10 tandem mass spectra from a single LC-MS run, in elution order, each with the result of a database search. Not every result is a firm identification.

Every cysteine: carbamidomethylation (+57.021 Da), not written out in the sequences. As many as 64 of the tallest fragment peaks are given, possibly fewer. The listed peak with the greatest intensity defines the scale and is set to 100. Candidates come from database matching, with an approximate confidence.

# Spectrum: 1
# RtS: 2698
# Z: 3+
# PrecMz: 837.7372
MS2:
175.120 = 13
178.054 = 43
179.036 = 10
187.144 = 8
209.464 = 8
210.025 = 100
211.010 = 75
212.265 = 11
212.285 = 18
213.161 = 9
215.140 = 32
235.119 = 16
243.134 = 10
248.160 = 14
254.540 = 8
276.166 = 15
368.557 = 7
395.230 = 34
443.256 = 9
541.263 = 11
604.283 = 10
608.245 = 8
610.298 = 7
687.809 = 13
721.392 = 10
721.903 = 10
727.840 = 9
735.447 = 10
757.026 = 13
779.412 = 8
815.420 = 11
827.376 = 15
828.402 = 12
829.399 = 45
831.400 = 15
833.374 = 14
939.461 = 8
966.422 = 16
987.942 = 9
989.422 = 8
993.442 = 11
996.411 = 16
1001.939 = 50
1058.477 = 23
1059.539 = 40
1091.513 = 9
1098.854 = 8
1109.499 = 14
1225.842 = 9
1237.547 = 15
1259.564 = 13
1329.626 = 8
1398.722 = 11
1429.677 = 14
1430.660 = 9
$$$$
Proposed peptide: LESDHKHPHGLSDAEYDAIFTK as its M+1 isotope, 90%
Chemical formula: C111H164N30O37
Identified fragments: 215.140 a2+, 243.134 b2+, 248.160 y2+, 395.230 y3+, 541.263 b9++, 827.376 b15++, 829.399 b7-H2O+, 831.400 parent-H2O+++, 966.422 b17++, 993.442 b18-NH3++, 1001.939 b18++, 1058.477 b19++, 1259.564 y11+, 1429.677 y13+

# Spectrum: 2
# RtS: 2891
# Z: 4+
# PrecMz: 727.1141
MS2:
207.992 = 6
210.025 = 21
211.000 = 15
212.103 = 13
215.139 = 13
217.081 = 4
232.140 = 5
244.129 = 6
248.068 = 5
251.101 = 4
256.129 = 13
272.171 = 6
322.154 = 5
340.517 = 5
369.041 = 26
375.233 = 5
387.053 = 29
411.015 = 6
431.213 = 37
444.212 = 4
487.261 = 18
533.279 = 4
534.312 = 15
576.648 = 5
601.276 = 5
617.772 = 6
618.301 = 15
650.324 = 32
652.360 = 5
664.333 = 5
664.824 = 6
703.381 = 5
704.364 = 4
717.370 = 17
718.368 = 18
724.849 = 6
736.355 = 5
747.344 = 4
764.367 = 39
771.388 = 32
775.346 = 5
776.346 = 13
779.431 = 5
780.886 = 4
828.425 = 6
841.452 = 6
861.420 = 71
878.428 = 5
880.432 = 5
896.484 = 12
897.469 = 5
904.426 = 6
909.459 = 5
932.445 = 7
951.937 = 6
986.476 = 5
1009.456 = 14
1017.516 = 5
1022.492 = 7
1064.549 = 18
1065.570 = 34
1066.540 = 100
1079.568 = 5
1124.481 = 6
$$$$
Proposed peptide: ITNAGVLESHPHDVAITSEAPNYSRPQ as its M+2 isotope, 80%; else ITN(+0.98)AGVLESHPHDVAITSEAPNYSRPQ as its M+1 isotope, 10%
The extra dalton could be deamidation or an isotope peak.
Identified fragments (best match): 215.139 b2+, 244.129 y2+, 431.213 y7++, 487.261 y4+, 618.301 int PNYSR, 650.324 y5+, 652.360 b7-NH3+, 747.344 y6-NH3+, 764.367 y6+, 771.388 b15++, 861.420 y7+

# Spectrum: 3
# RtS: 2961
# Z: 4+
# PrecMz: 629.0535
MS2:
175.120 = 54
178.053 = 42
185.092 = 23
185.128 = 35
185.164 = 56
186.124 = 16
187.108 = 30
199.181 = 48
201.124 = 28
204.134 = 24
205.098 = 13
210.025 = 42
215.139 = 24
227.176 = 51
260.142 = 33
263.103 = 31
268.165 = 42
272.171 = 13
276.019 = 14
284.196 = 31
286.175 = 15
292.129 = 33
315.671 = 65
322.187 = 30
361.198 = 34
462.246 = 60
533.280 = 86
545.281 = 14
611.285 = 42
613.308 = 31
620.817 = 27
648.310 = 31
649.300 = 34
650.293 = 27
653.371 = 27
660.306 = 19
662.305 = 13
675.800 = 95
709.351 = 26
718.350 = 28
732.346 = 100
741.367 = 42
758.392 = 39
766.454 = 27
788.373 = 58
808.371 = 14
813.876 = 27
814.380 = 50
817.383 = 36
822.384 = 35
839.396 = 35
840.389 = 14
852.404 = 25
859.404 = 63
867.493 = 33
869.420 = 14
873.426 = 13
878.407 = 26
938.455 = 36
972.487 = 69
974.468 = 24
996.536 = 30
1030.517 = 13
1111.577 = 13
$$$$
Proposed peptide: MKETSSTFTAHEIYQQPATWR as its M+1 isotope, 95%
Chemical formula: C111H166N30O35S
Identified fragments: 175.120 y1+, 260.142 b2+, 315.671 y5++, 361.198 y2+, 462.246 y3+, 533.280 y4+, 611.285 b11++, 613.308 y5-NH3+, 675.800 b12++, 732.346 b13++, 741.367 y6-NH3+, 758.392 y6+, 813.876 b14++, 814.380 b14++ isotope, 869.420 y7-NH3+

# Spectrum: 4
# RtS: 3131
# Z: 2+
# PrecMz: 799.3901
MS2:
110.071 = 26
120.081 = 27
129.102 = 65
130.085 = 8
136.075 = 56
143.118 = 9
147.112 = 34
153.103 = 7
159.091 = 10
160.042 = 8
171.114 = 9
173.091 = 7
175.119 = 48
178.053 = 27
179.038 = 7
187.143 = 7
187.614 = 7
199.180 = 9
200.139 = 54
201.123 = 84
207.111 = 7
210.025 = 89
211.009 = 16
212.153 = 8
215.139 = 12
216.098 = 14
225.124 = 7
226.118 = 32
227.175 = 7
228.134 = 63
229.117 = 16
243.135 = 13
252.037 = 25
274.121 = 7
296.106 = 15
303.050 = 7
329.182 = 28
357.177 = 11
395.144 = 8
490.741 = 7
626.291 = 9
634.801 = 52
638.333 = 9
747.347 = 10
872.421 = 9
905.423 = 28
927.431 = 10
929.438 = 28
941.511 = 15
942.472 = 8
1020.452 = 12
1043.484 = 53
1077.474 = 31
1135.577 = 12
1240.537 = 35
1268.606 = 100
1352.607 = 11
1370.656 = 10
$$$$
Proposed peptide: NITPQNGSFTSGFAR as its M+1 isotope, 99%
Chemical formula: C69H105N21O23
Identified fragments: 120.081 imm(F), 175.119 y1+, 200.139 a2+, 228.134 b2+, 329.182 b3+, 626.291 y12-NH3++, 634.801 y12++, 638.333 y6+, 872.421 y8+, 929.438 y9+, 1043.484 y10+, 1268.606 y12+, 1352.607 y13-NH3+

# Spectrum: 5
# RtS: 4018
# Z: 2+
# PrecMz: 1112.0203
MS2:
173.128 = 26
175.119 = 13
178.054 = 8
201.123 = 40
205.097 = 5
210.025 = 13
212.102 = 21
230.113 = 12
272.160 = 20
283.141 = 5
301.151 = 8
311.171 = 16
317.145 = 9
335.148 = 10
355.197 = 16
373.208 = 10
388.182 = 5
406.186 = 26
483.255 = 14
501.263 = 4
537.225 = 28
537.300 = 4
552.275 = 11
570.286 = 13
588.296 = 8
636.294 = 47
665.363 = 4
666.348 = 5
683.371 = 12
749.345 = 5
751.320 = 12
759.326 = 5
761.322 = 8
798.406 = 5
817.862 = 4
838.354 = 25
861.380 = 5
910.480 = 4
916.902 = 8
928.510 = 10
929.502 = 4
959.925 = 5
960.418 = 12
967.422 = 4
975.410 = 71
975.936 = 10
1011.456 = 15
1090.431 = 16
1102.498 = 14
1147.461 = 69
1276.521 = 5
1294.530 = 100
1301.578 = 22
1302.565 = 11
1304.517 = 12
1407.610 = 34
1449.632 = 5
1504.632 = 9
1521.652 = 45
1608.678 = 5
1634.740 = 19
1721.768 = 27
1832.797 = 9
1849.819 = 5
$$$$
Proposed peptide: TVATQSLNIFGDHSDVMACR as its M+1 isotope, 99%
Chemical formula: C92H148N28O32S2
Identified fragments: 173.128 a2+, 175.119 y1+, 201.123 b2+, 205.097 int FG, 212.102 int TQ-H2O, 230.113 int TQ, 272.160 b3+, 283.141 int ATQ-H2O, 301.151 int ATQ, 317.145 int TQS, 335.148 y2+, 355.197 b4-H2O+, 373.208 b4+, 388.182 int ATQS, 406.186 y3+, 483.255 b5-H2O+, 501.263 b5+, 537.225 y4+, 570.286 b6-H2O+, 588.296 b6+, 636.294 y5+, 683.371 b7-H2O+, 751.320 y6+, 761.322 y13++, 798.406 b8-NH3+, 817.862 y14++, 838.354 y7+, 861.380 y15++, 916.902 y16-NH3++, 928.510 b9+, 967.422 y17-NH3++, 975.410 y8+, 975.936 y17++, 1011.456 y18++, 1090.431 y9+, 1102.498 parent-H2O++, 1147.461 y10+, 1276.521 y11-H2O+, 1294.530 y11+, 1407.610 y12+, 1504.632 y13-NH3+, 1521.652 y13+, 1634.740 y14+, 1721.768 y15+, 1832.797 y16-NH3+, 1849.819 y16+

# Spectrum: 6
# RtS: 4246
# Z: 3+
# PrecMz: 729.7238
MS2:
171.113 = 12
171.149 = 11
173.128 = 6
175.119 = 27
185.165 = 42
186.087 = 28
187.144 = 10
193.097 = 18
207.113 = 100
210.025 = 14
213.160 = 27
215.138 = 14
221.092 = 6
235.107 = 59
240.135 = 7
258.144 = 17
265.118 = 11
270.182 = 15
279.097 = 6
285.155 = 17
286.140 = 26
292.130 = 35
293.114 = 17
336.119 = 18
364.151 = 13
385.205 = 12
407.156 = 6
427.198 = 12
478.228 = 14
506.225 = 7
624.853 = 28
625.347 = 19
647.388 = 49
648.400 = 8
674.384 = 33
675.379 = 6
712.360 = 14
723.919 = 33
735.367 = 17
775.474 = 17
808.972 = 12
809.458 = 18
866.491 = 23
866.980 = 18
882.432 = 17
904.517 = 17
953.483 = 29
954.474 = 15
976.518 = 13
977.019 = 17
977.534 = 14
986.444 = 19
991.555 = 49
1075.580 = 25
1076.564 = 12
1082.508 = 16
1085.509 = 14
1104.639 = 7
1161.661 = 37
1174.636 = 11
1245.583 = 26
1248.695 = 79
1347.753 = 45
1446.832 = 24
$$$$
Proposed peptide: YAGYDGIVVSGISEKPVYLR as its M+1 isotope, 99%
Chemical formula: C101H156N24O30
Identified fragments: 171.113 int GI, 175.119 y1+, 185.165 int IV-CO, 193.097 int GY-CO, 207.113 a2+, 213.160 int IV, 221.092 int GY, 235.107 b2+, 240.135 int EK-H2O, 258.144 int EK, 270.182 int GIV, 279.097 int YD, 286.140 int DGI, 292.130 b3+, 336.119 int GYD, 385.205 int DGIV, 407.156 int AGYD, 624.853 y11++, 647.388 y5+, 674.384 y12++, 723.919 y13++, 775.474 y6+, 808.972 y15++, 866.491 y16++, 904.517 y7+, 976.518 y18++, 977.019 y18++ isotope, 991.555 y8+, 1082.508 b11+, 1104.639 y9+, 1161.661 y10+, 1248.695 y11+, 1347.753 y12+, 1446.832 y13+

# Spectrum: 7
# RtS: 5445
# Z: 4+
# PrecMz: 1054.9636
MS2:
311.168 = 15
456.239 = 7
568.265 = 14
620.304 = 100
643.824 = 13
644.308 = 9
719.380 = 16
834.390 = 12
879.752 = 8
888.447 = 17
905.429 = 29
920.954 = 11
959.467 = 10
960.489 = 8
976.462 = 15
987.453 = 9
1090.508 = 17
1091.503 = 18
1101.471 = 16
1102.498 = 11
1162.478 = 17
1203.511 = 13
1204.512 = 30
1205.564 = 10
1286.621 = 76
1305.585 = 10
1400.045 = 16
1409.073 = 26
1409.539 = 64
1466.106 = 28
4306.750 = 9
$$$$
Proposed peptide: KDVTYSYEDGDLYHFMDN(+0.98)ETYDDIPVNAADVPDNFK, 70%; else KDVTYSYEDGDLYHFMDNETYDDIPVNAADVPDNFK as its M+1 isotope, 20%
The extra dalton could be deamidation or an isotope peak.
Identified fragments (best match): 311.168 int PVN, 620.304 y5+, 643.824 y12++, 719.380 y6+, 834.390 y7+, 905.429 y8+, 976.462 y9+, 1090.508 y10+, 1091.503 y10+ isotope, 1101.471 b9+, 1162.478 b19++, 1286.621 y12+, 1409.539 b23++, 1466.106 b24++

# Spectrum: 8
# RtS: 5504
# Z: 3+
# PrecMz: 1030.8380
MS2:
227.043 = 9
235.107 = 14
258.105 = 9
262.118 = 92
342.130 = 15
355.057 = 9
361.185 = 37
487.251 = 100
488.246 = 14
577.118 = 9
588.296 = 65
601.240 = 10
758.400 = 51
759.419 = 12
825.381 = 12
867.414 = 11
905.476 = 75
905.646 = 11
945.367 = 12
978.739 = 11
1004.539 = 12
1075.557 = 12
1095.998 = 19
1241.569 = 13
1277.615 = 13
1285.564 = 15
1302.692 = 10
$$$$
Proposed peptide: FNVVDMNGQHVSEIELSDAVFGITPNEK as its M+1 isotope, 90%
Chemical formula: C135H209N35O46S
Identified fragments: 262.118 b2+, 361.185 b3+, 487.251 y4+, 588.296 y5+, 758.400 y7+, 905.476 y8+, 1004.539 y9+, 1075.557 y10+, 1241.569 b11+, 1277.615 y12+

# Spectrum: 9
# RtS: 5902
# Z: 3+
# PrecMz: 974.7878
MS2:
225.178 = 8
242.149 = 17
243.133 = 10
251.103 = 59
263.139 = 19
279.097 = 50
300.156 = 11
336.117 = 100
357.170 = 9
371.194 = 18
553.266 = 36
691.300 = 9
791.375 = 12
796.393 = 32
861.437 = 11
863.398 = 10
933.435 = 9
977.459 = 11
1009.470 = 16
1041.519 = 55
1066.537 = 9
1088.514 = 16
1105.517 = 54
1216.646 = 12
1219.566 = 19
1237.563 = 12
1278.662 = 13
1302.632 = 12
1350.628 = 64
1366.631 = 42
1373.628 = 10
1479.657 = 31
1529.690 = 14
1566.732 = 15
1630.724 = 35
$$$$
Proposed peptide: DYGLGNAVDSSVITYFNPM(+15.99)MHTAVFR as its M+1 isotope, 50%; else DYGLGN(+0.98)AVDSSVITYFNPM(+15.99)MHTAVFR, 30%; else DYGLGNAVDSSVITYFNPMM(+15.99)HTAVFR as its M+1 isotope, 10%
Identified fragments (best match): 251.103 a2+, 279.097 b2+, 336.117 b3+, 553.266 y9++, 691.300 b7+, 861.437 y7+, 1041.519 y9-CH4SO+, 1105.517 y9+, 1219.566 y10+, 1302.632 y11-CH4SO+, 1366.631 y11+, 1529.690 y12+, 1630.724 y13+

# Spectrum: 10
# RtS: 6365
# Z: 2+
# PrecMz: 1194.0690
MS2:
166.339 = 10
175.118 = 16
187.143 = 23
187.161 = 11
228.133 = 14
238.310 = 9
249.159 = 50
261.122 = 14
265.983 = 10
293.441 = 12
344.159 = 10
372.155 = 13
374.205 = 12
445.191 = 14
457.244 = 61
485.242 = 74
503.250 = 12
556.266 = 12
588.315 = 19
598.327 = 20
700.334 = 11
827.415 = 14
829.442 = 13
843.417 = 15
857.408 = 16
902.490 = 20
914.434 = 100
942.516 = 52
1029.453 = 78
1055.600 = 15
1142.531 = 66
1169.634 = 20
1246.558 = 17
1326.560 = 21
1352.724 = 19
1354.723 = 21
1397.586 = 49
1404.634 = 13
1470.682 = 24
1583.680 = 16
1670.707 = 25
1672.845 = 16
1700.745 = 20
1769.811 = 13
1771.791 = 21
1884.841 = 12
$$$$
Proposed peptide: EPYILATENDVLN(+0.98)GLGMMFMK, 90%
Chemical formula: C106H167N23O33S3
Precursor error: -1.0 ppm
Identified fragments: 228.133 int GLG, 261.122 y2-NH3+, 372.155 b3-H2O+, 374.205 int PYI, 485.242 b4-H2O+, 503.250 b4+, 556.266 y4+, 598.327 b5-H2O+, 857.408 y7+, 914.434 y8+, 1029.453 y9+, 1142.531 y10+, 1470.682 y13+, 1700.745 y15+, 1771.791 y16+

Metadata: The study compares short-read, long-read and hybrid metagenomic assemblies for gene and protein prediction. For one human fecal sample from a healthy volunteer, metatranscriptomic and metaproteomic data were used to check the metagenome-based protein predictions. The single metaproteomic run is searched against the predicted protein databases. Recorded for this sample: organism: human gut metagenome; material: feces; clinical group: healthy; extract: protein fraction from sequential DNA/RNA/protein extraction, in-gel tryptic digest. The peptides come from proteins digested with trypsin. MS/MS acquired on Q Exactive HF.